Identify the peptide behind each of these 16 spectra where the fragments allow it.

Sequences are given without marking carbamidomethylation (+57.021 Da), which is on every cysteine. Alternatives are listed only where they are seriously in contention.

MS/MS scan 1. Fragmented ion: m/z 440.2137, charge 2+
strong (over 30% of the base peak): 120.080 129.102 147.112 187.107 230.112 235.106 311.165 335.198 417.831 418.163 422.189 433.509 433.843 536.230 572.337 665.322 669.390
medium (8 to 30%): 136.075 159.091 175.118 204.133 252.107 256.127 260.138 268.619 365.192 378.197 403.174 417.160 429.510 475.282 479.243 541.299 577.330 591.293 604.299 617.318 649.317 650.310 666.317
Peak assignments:
- a2, 187.107
- y1-H2O, 129.102
- y6, 665.322
- y1, 147.112
- W immonium, 159.091
- y5, 479.243
- y4, 378.197
Sequences that fit:
- DVWTSGSK 85%
PTMs: none; Precursor mass error: -0.6 ppm; From protein: Xpo1 domain-containing protein (tsr-1, A0A3P6NNQ0); Order not fixed by the main ion series: D1-V2, S5-S7

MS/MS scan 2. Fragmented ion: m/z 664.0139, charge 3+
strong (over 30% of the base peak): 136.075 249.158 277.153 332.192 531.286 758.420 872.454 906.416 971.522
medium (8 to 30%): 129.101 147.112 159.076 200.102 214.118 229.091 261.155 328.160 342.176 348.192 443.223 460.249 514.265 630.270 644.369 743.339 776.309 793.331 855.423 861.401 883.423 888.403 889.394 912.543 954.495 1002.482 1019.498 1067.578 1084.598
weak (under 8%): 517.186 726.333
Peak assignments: nothing assigned
Sequences that fit: not identified

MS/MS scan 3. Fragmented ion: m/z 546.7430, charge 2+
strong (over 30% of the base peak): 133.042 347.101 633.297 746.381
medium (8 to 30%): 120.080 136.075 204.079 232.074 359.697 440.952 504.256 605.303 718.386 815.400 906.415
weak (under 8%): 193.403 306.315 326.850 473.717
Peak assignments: nothing assigned
Sequences that fit: none found

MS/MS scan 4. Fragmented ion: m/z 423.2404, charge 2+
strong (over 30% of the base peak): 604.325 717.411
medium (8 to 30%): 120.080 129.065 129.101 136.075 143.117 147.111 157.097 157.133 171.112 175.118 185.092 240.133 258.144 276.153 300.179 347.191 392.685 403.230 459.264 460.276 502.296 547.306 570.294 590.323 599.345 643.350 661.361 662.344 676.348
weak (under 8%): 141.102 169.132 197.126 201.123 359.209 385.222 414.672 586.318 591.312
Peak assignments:
- y6, 604.325
- y7, 717.411
- y1-H2O, 129.101
- y5, 547.306
- LG-CO internal, 143.117
- b2, 129.065
- y1, 147.111
- LG internal, 171.112
- y2-H2O, 258.144
- y3, 347.191
- y2, 276.153
- y4, 460.276
- y7^2, 359.209
- y6-H2O, 586.318
- SL internal, 201.123
Sequences that fit:
- GALGSLAEK 99%
PTMs: none; Precursor mass error: +1.0 ppm; From protein: Zinc finger CCCH domain-containing protein 14 (sut-2, Q95XU6); Order not fixed by the main ion series: G1-A2

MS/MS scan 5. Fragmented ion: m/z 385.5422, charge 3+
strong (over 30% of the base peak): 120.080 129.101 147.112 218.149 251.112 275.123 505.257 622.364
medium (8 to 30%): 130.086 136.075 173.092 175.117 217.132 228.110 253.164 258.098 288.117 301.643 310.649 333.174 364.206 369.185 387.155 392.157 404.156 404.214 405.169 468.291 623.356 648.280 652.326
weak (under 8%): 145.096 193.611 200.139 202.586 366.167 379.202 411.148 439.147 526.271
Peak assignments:
- b6, 622.364
- precursor-CH4SO^3, 364.206
- y1, 175.117
- b4, 468.291
- b2-NH3, 253.164
- y3-NH3, 369.185
- y3^2, 193.611
- y5-CH4SO, 526.271
Sequences that fit:
- LRPTPGM(+15.99)PNR 55%

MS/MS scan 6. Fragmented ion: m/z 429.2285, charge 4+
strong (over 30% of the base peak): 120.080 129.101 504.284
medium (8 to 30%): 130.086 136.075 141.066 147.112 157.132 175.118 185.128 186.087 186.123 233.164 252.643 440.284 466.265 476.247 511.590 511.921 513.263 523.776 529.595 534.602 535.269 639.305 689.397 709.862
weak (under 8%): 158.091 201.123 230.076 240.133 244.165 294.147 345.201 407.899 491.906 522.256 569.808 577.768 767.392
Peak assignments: nothing assigned
Sequences that fit: none found

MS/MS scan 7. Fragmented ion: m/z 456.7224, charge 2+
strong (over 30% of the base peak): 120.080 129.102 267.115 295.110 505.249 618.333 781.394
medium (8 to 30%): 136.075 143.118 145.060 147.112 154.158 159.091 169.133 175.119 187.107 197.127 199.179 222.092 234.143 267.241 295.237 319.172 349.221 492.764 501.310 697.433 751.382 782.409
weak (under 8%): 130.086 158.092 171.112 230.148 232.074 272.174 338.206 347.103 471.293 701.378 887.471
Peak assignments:
- a2, 267.115
- y5, 618.333
- y4, 505.249
- y6, 781.394
- b2, 295.110
- Y immonium, 136.075
- y3, 319.172
- y1, 175.119
- W immonium, 159.091
- SG internal, 145.060
- y1-NH3, 158.092
Sequences that fit:
- MYIWSGR 95%
PTMs: none; Precursor mass error: -2.3 ppm; From protein: Host cell factor homolog hcf-1 (hcf-1, G5EC23); Order not fixed by the main ion series: S5-G6

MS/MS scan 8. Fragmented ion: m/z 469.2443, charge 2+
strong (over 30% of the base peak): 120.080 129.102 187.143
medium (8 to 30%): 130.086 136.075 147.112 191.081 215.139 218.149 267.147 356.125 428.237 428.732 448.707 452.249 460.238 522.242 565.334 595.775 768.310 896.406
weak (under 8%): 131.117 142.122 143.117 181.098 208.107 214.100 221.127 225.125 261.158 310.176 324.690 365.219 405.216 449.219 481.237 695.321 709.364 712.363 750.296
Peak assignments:
- y1-H2O, 129.102
- F immonium, 120.080
- y1, 147.112
- b3-NH3, 356.125
- y1-NH3, 130.086
- precursor-H2O^2, 460.238
- y4, 452.249
- y5, 565.334
- y2, 218.149
- y3, 365.219
- y7^2, 405.216
- y6, 712.363
- b2-H2O, 208.107
Sequences that fit:
- QPM(+15.99)LSFAK 99%
PTMs: oxidation on M3; Precursor mass error: +0.2 ppm; From protein: La-related protein 1 (larp-1, D5MCN2); Order not fixed by the main ion series: none

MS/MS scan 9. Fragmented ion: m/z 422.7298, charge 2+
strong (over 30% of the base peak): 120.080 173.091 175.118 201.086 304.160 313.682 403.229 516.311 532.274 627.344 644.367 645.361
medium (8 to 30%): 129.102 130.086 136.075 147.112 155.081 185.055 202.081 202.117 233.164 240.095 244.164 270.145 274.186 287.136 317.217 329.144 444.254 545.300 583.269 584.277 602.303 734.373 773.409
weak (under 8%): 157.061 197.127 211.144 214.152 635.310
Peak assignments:
- y5, 644.367
- a2, 173.091
- y3, 403.229
- y4, 516.311
- y1, 175.118
- b2, 201.086
- y5-NH3, 627.344
- y2, 304.160
- y5-H2O^2, 313.682
- b3, 329.144
- y6, 773.409
- y2-NH3, 287.136
Sequences that fit:
- AEQLVER 95%
PTMs: none; Precursor mass error: +0.0 ppm; From protein: Aminomethyltransferase (gcst-1, Q22968); Order not fixed by the main ion series: none

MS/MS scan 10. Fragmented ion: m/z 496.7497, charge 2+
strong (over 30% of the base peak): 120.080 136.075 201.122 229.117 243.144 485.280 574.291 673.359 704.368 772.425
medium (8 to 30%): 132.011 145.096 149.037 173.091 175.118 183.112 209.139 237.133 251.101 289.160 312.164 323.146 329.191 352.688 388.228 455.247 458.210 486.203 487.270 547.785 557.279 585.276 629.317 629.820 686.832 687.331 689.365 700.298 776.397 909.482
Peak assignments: nothing assigned
Sequences that fit: no reliable match

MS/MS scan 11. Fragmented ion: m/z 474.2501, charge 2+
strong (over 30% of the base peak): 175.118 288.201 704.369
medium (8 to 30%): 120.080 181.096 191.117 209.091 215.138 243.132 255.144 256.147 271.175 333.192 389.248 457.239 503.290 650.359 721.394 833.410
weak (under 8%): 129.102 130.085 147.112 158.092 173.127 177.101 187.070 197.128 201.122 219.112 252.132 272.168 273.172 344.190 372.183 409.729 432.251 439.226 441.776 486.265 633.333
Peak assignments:
- y2, 288.201
- y1, 175.118
- y6-NH3, 704.369
- y4, 503.290
- TL internal, 215.138
- F immonium, 120.080
- y6, 721.394
- y2-NH3, 271.175
- y5, 650.359
- b2-H2O, 209.091
- AF-CO internal, 191.117
- y3, 389.248
- y4-NH3, 486.265
- y1-NH3, 158.092
- y5-NH3, 633.333
- y7^2, 409.729
- AF internal, 219.112
- TL-H2O internal, 197.128
Sequences that fit:
- EPAFNTLR 99%
PTMs: none; Precursor mass error: -1.7 ppm; From protein: Insulin-degrading enzyme (CELE_F44E7.4, O16249); Order not fixed by the main ion series: none

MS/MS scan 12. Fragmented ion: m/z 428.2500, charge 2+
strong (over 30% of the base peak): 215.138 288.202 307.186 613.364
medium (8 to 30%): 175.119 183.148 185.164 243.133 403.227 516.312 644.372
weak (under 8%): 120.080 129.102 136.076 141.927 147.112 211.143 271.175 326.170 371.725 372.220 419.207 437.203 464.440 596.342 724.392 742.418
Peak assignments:
- y5, 613.364
- a2, 215.138
- y2, 288.202
- y5^2, 307.186
- b2, 243.133
- y3, 403.227
- y4, 516.312
- PI-CO internal, 183.148
- y1, 175.119
- PID internal, 326.170
- PI internal, 211.143
- y5-NH3, 596.342
- y6-H2O, 724.392
- y2-NH3, 271.175
Sequences that fit:
- IEPIDLR 98%
PTMs: none; Precursor mass error: -0.8 ppm; From protein: Leucine-Rich Repeat protein (lrr-1, Q19988); Order not fixed by the main ion series: I1-E2

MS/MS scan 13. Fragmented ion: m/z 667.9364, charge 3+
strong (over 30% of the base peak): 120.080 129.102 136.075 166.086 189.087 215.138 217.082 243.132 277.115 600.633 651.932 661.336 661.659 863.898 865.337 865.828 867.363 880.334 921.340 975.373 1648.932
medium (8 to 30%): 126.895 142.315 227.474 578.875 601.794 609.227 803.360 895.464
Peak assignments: nothing assigned
Sequences that fit: unidentified

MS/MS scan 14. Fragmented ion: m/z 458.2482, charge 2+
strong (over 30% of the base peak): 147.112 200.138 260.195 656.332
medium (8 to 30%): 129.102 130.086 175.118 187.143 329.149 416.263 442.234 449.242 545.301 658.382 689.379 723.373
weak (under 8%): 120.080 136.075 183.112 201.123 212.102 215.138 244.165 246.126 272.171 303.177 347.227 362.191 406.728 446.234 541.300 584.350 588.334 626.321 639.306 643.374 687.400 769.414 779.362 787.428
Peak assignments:
- precursor-H2O^2, 449.242
- y1, 175.118
- y5, 658.382
- y4, 545.301
- y3, 416.263
- y6-H2O, 769.414
- y2, 303.177
- y6, 787.428
Sequences that fit:
- QELELQR 85%
- QELEQLR 10%
Different peptides fit this precursor.
PTMs: none; Precursor mass error: -0.3 ppm; From protein: Apical junction molecule ajm-1 (ajm-1, A0A1C3NSL9); Order not fixed by the main ion series: none

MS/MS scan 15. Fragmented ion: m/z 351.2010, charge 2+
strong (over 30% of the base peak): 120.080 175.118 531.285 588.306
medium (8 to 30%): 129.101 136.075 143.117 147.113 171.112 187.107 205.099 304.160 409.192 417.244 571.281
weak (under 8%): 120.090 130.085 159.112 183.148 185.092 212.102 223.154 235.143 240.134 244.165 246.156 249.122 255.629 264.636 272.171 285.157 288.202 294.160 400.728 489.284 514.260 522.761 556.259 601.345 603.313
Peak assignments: nothing assigned
Sequences that fit: not identified

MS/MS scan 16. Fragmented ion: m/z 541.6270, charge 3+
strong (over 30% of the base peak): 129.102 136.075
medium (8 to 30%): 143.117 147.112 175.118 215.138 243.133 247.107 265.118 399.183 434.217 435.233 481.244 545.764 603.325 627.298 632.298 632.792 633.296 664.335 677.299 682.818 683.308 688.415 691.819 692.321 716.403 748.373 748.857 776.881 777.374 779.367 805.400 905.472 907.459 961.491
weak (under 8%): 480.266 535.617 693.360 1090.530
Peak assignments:
- Y immonium, 136.075
- y6, 779.367
- b6, 716.403
- b5, 603.325
- y3, 435.233
- y5, 664.335
- y1, 175.118
- y7, 907.459
- a6, 688.415
- precursor-H2O^3, 535.617
- b8^2, 480.266
Sequences that fit:
- VREFAIKDTQPYR 95%
PTMs: none; Precursor mass error: +0.9 ppm; From protein: Heat shock protein 110 (hsp-110, Q05036); Order not fixed by the main ion series: V1-A5, T9-Q10, P11-Y12

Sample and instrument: Sample species: Caenorhabditis elegans. Conditions of this sample: material: embryos; treatment: heat stress (26 °C); extract: GFP-Trap immunoprecipitation. Protein cleavage by trypsin. The mass spectrometer used was Orbitrap Exploris 480, with HCD as the fragmentation method.